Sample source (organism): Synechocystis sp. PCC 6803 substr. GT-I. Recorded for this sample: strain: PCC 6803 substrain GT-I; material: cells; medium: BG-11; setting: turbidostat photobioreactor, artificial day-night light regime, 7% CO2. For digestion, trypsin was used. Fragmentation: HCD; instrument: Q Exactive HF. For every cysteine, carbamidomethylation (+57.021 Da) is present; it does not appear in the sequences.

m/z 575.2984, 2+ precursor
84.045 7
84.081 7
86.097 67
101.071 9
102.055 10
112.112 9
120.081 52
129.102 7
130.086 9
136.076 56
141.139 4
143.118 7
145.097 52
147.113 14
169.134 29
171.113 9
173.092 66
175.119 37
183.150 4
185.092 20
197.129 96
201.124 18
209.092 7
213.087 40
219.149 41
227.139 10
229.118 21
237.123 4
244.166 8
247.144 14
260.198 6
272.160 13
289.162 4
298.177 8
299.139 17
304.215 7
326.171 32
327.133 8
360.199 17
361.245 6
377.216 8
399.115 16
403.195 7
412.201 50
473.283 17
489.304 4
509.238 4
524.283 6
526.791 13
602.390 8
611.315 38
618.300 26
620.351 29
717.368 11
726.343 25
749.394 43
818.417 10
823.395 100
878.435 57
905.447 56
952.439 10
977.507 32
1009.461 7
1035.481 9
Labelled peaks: 86.097 (immonium L/I), 173.092 (b2), 878.435 (y7), 120.081 (immonium F), 145.097 (a2), 749.394 (y6), 175.119 (y1), 977.507 (y8), 620.351 (y5), 360.199 (y3), 473.283 (y4), 272.160 (b3), 102.055 (immonium E), 244.166 (a3), 84.045 (immonium E-H2O), 289.162 (y2)
Top candidate: TAVEEFIANR
Estimated confidence: 99%
Modifications: none | Molecular formula: C50H80N14O17 | Mass error: -0.3 ppm | Backbone bonds with an ion: 8 of 9 | Protein: Polyribonucleotide nucleotidyltransferase (pnp, P72659) | Residues: 238-247 | Cleavage: one end was not made by the enzyme